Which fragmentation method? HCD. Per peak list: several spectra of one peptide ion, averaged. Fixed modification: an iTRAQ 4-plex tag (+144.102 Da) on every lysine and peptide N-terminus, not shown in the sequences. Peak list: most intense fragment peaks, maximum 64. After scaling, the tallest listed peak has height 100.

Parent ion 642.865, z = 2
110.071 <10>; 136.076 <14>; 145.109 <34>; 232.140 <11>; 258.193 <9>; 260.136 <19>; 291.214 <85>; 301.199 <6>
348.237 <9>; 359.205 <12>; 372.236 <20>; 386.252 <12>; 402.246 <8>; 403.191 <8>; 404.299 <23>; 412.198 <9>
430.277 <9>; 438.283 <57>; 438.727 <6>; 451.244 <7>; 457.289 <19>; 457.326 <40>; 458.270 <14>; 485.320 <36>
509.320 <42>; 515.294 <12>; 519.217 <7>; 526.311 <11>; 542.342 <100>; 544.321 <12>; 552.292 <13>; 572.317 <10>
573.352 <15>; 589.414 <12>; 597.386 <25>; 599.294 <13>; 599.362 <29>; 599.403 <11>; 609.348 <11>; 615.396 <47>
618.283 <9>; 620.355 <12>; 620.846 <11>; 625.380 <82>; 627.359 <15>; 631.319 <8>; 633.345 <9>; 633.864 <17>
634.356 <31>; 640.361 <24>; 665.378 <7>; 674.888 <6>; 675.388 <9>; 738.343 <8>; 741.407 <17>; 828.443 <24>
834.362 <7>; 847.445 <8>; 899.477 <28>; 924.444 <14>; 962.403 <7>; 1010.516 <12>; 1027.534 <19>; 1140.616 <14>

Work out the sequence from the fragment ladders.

The uncharged mass of the precursor at m/z 642.865 (2+) is 1283.715 Da.

Series: y; read from: C-terminus; start: water plus a proton (19.018):
y1 291.214: +272.196 = K(+144.10)
y2 438.283: +147.069 = F
y3 509.320: +71.037 = A
y4 640.361: +131.041 = M
y5 741.407: +101.046 = T
y6 828.443: +87.036 = S
y7 899.477: +71.034 = A
y8 1027.534: +128.057 = Q
Whole peptide (MH+) minus the last y ion: 257.19 = L/I with the terminal +144.10

b series, N-terminal end first, starting from the mass of a proton (1.007):
b1 258.193: +257.186 = L/I with the terminal +144.10
b2 386.252: +128.059 = Q
b3 457.289: +71.037 = A
b4 544.321: +87.032 = S
b? 847.445: +303.124 = possibly M(+15.99) + R (order not shown)
Difference between MH+ less water and the last b ion: 419.27 = possibly F + K(+144.10) (order not shown)

With a calculated mass of 1283.715 Da, IQASTMAFK is the matched peptide. These steps cannot tell L from I.

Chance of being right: 0.99
Peaks accounted for:
* 145.109 = cleaved tag
* 258.193 = b1
* 291.214 = y1
* 386.252 = b2
* 438.283 = y2
* 457.289 = b3
* 509.320 = y3
* 526.311 = b4-H2O
* 544.321 = b4
* 627.359 = b5-H2O
* 633.864 = p-H2O^2
* 634.356 = p-NH3^2
* 640.361 = y4
* 741.407 = y5
* 828.443 = y6
* 847.445 = b7
* 899.477 = y7
* 1010.516 = y8-NH3
* 1027.534 = y8